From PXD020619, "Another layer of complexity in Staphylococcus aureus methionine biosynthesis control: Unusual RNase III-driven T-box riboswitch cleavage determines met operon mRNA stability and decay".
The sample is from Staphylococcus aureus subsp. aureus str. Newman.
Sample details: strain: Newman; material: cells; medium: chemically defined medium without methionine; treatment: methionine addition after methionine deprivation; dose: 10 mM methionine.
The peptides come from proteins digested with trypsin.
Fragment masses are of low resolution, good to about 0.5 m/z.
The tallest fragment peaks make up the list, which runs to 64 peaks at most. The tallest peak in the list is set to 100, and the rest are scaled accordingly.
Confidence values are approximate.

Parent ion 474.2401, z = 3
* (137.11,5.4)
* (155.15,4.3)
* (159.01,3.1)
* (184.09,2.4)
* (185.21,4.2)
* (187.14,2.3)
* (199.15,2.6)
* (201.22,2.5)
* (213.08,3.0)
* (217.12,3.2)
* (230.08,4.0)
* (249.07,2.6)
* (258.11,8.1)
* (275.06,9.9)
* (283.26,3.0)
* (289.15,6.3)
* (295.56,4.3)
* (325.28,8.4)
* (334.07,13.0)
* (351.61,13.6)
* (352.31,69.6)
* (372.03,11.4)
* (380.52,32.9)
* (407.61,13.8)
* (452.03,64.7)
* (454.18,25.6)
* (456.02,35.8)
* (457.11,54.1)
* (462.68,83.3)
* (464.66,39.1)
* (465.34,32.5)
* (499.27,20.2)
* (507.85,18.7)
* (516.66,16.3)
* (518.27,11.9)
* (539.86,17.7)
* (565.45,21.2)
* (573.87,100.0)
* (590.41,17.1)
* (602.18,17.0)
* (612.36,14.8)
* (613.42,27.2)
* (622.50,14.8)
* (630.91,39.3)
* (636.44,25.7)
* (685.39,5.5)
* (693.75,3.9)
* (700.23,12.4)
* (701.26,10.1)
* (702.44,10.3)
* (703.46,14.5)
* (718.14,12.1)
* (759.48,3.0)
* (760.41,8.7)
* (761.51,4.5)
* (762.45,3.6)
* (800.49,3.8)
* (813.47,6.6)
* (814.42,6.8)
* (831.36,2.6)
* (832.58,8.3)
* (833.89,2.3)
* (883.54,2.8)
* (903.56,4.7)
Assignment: C(+57.02)NNEAELK(+8.01)EGIK(+8.01)
Probability correct: 99%
Formula: C45[13C]12H97N13[15N]4O22S
Error: -1.0 ppm
Protein match: D-alanine--D-alanine ligase (ddl, A6QIS7)
Precursor neutral mass: 1419.698 Da
Residues whose order the peaks leave open: G10-I11
Annotation:
- 137.11: y(1)-H2O
- 155.15: y(1)
- 258.11: b(2)-NH3
- 275.06: b(2)
- 325.28: y(3)
- 352.31: y(6)^2
- 372.03: b(3)-NH3
- 452.03: y(8)^2
- 454.18: y(4)
- 507.85: y(9)-H2O^2
- 516.66: y(9)^2
- 518.27: b(4)
- 539.86: b(9)-H2O^2
- 573.87: y(10)^2
- 590.41: y(5)
- 630.91: y(11)^2
- 700.23: b(6)-H2O
- 703.46: y(6)
- 718.14: b(6)
- 831.36: b(7)
- 832.58: y(7)
- 903.56: y(8)